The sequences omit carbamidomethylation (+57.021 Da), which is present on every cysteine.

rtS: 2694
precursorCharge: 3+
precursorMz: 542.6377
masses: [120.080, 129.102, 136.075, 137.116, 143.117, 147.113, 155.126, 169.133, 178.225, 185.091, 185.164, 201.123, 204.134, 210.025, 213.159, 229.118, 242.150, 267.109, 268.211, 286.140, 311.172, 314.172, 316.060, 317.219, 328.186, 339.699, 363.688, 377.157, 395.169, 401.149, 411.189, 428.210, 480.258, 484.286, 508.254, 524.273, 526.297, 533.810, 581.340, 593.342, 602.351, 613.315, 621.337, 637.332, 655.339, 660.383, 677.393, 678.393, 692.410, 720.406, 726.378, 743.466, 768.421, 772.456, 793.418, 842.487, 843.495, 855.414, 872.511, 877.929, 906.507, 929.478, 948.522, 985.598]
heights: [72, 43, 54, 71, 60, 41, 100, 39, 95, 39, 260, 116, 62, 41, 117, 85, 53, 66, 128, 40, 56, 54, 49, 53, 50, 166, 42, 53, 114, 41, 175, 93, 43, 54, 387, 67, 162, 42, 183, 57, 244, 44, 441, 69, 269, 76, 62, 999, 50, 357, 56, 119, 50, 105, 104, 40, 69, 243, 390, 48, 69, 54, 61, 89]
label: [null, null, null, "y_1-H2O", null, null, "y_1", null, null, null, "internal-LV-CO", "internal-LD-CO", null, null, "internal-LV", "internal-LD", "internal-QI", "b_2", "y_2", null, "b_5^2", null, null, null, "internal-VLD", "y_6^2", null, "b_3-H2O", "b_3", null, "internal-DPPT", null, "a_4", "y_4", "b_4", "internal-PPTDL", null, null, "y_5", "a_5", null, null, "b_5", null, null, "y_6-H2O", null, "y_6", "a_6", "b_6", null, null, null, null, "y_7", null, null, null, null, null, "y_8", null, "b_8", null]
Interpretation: HEQILVLDPPTDLK[Label:13C(6)15N(2)]
Est. probability: 99%
Mods: a heavy SILAC label on K14
Molecular formula: C67[13C]6H120N16[15N]2O23
Calculated mass: 1624.8916 Da
Error: -0.2 ppm
Backbone bonds with an ion: 11 of 13
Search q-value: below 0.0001
Protein: Vesicle-associated membrane protein-associated protein A (VAPA, Q9P0L0)
Position in protein: 11-24
Taxon: Homo sapiens
Residues whose order the peaks leave open: H1-E2, T11-D12

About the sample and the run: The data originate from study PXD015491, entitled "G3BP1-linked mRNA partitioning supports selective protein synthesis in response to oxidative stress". The sample analysed here came from Homo sapiens. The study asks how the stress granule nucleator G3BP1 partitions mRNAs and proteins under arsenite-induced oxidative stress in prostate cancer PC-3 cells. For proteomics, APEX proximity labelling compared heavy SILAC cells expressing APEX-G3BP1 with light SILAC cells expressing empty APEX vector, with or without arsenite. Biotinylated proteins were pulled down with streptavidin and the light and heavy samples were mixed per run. Sample details: strain: PC-3; material: cells; extract: streptavidin pull-down of APEX-biotinylated proteins; silac mix: light empty-vector APEX control and heavy APEX-G3BP1. Proteins were subjected to digestion with trypsin. The fragmentation method was HCD, and the measurements were made on Orbitrap Fusion Lumos.